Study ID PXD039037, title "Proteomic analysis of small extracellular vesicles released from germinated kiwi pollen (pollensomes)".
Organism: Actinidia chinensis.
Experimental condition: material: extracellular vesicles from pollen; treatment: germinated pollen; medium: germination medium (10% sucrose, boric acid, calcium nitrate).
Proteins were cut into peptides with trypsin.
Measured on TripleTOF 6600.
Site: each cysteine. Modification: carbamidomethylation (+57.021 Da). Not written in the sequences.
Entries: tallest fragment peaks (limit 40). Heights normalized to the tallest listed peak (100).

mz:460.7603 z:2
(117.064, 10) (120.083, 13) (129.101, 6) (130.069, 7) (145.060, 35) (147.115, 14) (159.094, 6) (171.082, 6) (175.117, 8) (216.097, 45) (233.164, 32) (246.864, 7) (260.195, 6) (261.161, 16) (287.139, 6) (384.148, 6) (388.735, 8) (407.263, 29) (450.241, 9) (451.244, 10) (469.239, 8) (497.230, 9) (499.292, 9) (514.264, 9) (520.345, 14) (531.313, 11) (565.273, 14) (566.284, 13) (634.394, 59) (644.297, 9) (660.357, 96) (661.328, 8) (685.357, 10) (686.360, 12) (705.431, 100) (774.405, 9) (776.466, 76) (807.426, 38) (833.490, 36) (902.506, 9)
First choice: SGAANIFIK
Est. probability: 90%
Mods: none; Monoisotopic mass: 919.5127 Da; Intensity explained: 67%; Bond coverage: 8 of 8; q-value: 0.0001; Order taken from the database: none
Annotated peaks: 147.115 (y1) | 260.195 (y2) | 407.263 (y3) | 520.345 (y4) | 634.394 (y5) | 705.431 (y6) | 776.466 (y7) | 388.735 (y7++) | 833.490 (y8) | 145.060 (b2) | 216.097 (b3) | 287.139 (b4) | 514.264 (b6) | 661.328 (b7) | 774.405 (b8) | 129.101 (y1-H2O) | 384.148 (b5-NH3) | 497.230 (b6-NH3) | 644.297 (b7-NH3) | 117.064 (a2) | 233.164 (int IF-CO) | 261.161 (int IF) | 120.083 (imm. F)